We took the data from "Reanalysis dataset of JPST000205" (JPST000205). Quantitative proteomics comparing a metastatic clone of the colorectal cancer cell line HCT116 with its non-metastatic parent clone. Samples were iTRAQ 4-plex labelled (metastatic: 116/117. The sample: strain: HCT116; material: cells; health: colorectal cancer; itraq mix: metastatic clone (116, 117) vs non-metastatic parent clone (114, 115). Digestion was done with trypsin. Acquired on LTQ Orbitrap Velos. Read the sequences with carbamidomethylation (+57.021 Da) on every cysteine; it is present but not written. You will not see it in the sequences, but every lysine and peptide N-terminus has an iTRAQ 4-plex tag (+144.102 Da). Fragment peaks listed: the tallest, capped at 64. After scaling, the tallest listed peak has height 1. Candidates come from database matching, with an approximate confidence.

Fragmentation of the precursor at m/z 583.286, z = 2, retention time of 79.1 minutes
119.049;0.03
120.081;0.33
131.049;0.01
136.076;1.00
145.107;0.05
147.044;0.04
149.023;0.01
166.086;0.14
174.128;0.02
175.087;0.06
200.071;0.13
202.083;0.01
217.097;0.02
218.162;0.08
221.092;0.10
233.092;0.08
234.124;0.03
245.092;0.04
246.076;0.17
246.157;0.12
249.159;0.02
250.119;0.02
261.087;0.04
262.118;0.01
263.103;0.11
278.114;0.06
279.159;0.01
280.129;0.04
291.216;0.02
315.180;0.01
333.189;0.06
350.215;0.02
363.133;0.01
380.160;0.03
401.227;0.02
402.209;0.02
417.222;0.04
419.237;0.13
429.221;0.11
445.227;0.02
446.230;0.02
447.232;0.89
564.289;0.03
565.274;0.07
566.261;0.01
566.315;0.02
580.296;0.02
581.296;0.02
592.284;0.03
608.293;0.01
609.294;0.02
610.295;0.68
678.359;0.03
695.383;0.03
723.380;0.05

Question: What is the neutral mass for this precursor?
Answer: 1164.557 Da, calculated as (m/z − 1.00728) × 2.

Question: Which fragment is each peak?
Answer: {"166.086": "y1", "280.129": "y2", "246.157": "b1", "333.189": "b2", "447.232": "b3", "610.295": "b4", "723.380": "b5", "262.118": "y2-H2O", "263.103": "y2-NH3", "315.180": "b2-H2O", "429.221": "b3-H2O", "592.284": "b4-H2O", "218.162": "a1", "419.237": "a3", "695.383": "a5", "202.083": "SN internal", "250.119": "NY-CO internal", "278.114": "NY internal", "120.081": "imm F", "136.076": "imm Y"}

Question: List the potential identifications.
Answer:
1) TSNYIYNF, probability 99%

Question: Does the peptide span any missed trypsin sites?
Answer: No missed sites.

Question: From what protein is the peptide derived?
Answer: Diphthine--ammonia ligase (DPH6, Q7L8W6), residues 260 to 267.

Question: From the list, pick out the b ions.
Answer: b1, b2, b3, b4 and b5.

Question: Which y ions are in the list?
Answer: y1 and y2.